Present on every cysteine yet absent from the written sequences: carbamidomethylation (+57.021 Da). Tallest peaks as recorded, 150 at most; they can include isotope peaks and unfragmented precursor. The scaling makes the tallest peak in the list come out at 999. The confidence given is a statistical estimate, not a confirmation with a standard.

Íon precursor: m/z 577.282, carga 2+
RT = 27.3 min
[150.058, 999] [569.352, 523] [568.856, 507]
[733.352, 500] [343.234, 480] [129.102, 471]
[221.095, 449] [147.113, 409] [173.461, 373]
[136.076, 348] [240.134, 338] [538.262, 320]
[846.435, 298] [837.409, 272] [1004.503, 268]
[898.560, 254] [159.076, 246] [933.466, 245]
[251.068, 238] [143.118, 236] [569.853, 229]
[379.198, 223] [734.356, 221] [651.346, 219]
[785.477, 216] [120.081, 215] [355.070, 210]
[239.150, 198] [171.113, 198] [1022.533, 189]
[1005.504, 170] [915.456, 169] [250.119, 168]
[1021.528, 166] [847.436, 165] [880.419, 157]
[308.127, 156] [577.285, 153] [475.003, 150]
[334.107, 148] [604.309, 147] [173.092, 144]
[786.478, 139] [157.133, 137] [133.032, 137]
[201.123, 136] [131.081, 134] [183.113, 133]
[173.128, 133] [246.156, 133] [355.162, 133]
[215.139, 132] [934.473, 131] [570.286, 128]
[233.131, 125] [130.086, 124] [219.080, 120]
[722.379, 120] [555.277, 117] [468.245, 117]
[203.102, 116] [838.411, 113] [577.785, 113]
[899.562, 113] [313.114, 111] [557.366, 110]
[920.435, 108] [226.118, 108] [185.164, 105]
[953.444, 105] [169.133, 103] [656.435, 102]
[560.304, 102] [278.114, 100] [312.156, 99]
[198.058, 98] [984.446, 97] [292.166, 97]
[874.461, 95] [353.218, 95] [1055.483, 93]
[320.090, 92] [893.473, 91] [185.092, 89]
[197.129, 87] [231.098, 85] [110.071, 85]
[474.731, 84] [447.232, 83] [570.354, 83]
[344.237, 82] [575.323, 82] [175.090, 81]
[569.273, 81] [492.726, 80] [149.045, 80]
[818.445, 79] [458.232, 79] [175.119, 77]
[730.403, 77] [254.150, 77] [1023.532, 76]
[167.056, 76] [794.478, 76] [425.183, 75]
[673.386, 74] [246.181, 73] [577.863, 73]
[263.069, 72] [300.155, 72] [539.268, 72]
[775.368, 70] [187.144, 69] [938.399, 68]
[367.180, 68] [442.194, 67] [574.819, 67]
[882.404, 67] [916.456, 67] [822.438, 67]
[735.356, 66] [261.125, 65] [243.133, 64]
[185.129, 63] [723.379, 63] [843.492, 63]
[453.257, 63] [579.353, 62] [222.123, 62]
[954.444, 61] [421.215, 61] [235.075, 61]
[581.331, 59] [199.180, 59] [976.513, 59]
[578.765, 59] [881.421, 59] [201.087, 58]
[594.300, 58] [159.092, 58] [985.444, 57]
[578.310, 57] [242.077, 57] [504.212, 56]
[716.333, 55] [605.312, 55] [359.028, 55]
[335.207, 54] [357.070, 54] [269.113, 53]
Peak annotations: y1 +M at 150.06, y2 +A at 221.10, y3 +S at 308.13, y4 +I at 421.22, y7 +PQE at 775.37, b2 +KY at 292.17, b3 +S at 379.20, b5 +PQ at 604.31, b6 +E at 733.35, b6++ at 367.18, b7 +I at 846.44, b8 +S at 933.47, b9 +A at 1004.50, b8-H2O at 915.46, a7 at 818.45, a9 at 976.51, parent++ at 577.29, internal PQE at 355.16, internal SPQE at 442.19, internal PQEI at 468.25, internal PQEIS at 555.28, immonium Y at 136.08, parent++ isotope at 577.79, b5 isotope at 605.31, b6 isotope at 734.36, b6 2nd isotope at 735.36, b7 isotope at 847.44, b8-H2O isotope at 916.46, b8 isotope at 934.47, b9 isotope at 1005.50
Possible peptides:
  KYSPQEISAM (confident)
Explained intensity: 28% | Cleavages seen: 7 of 9 | Observed mass: 1152.549 Da | Specificity: one end was not made by the enzyme

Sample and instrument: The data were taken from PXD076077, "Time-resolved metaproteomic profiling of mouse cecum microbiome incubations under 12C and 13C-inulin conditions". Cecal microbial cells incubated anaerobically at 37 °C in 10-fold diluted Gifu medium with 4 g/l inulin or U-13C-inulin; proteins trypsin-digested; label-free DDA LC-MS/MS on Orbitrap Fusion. The proteins were cleaved with trypsin. Instrument: Orbitrap Fusion (fragmentation by HCD).